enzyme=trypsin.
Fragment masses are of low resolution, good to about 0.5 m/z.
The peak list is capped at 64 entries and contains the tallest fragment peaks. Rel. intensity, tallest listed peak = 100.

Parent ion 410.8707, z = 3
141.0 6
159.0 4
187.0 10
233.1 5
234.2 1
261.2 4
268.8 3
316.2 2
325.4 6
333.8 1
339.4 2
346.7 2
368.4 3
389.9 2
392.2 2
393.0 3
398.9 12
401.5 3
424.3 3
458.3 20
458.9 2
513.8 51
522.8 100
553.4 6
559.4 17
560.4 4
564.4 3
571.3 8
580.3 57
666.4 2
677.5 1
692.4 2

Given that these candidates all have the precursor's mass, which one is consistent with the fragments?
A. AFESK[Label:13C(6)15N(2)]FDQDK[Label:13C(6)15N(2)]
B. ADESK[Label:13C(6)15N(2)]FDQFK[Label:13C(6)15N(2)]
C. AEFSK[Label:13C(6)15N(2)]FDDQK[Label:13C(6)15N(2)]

Option B.

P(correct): 0.99
Ion assignments: 692.4 y5, 346.7 y5^2+, 458.3 y7^2+, 522.8 y8^2+, 580.3 y9^2+, 187.0 b2, 401.5 b7^2+, 513.8 y8-H2O^2+, 571.3 y9-H2O^2+, 261.2 b5-H2O^2+, 159.0 a2